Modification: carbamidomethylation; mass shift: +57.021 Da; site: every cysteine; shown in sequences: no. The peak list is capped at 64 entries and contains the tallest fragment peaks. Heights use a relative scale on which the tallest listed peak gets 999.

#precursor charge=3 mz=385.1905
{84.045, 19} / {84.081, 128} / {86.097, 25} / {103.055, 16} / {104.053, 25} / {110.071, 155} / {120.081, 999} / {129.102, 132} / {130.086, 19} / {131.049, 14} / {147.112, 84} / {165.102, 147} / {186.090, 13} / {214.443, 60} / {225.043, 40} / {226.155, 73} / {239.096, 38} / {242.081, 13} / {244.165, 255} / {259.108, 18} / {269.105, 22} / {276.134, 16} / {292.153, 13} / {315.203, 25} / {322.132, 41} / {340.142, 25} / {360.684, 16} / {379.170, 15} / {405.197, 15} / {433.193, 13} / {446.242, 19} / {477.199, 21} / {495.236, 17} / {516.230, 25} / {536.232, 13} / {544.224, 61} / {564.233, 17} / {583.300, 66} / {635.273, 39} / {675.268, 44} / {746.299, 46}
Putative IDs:
  FQASHHMAPK: secure, 99%
Mods: none; Molecular formula: C51H76N16O13S; Calculated monoisotopic mass: 1152.5498 Da; Mass error: -0.2 ppm; Share of listed intensity explained: 76%; Cleavages seen: 7 of 9; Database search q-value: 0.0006; Neutral mass: 1152.550 Da; Order not fixed by the main ion series: F1-Q2, A3-S4
Identified fragments: 147.112 y1 +K | 244.165 y2 +P | 315.203 y3 +A | 446.242 y4 +M | 583.300 y5 +H | 292.153 y5(2+) | 360.684 y6(2+) +H | 276.134 b2 +FQ | 129.102 y1-H2O | 130.086 y1-NH3 | 226.155 y2-H2O | 495.236 y9-NH3(2+) | 259.108 b2-NH3 | 269.105 int. HM | 340.142 int. HMA | 433.193 int. ASHH | 477.199 int. HHMA | 84.045 imm Q-NH3 | 84.081 imm K-NH3 | 104.053 imm M | 110.071 imm H | 120.081 imm F

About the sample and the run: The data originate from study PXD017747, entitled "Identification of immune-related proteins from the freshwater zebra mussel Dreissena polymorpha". Source organism: Dreissena polymorpha. Enzyme: trypsin. The mass spectrometer used for acquisition was Q Exactive HF.